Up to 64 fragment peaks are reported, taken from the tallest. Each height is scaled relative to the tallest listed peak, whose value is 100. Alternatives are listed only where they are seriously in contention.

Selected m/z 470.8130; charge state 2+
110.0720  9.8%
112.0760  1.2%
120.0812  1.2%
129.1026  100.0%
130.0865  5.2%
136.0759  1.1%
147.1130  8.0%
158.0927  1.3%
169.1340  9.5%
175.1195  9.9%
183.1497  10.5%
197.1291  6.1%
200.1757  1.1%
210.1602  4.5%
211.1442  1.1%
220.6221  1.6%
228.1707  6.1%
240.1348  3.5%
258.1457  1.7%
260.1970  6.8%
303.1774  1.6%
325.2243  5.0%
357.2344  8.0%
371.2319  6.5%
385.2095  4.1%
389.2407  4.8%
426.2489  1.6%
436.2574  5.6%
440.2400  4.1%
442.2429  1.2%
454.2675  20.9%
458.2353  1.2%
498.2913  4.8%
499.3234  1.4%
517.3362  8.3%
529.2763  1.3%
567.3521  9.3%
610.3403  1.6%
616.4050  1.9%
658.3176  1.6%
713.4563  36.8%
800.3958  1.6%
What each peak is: y1+ +K = 147.1130, y2+ +I = 260.1970, y3+ +E = 389.2407, y4+ +K = 517.3362, y5+ +V = 616.4050, y6+ +P = 713.4563, y6++ = 357.2344, b2+ +KV = 228.1707, b3+ +P = 325.2243, y1-H2O+ = 129.1026, y1-NH3+ = 130.0865, y3-H2O+ = 371.2319, y4-H2O+ = 499.3234, b2-H2O+ = 210.1602, b2-NH3+ = 211.1442, a2+ = 200.1757, internal PVKE = 454.2675, internal PVKEI = 567.3521
Putative IDs:
#1 KVPVKEIK (very strong, 99%)
Mass error: -0.3 ppm; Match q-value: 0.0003

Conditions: Sample organism: Homo sapiens. Sample conditions: material: cell lysate immunoprecipitate; genotype: stable Flag-TfR1 expression; treatment: anti-Flag pull-down (bait Flag-TfR1); extract: anti-Flag immunoprecipitation, gel-excised tryptic digest. Enzyme used for proteolysis: trypsin. The instrument in this experiment was Q Exactive; ions were fragmented by HCD.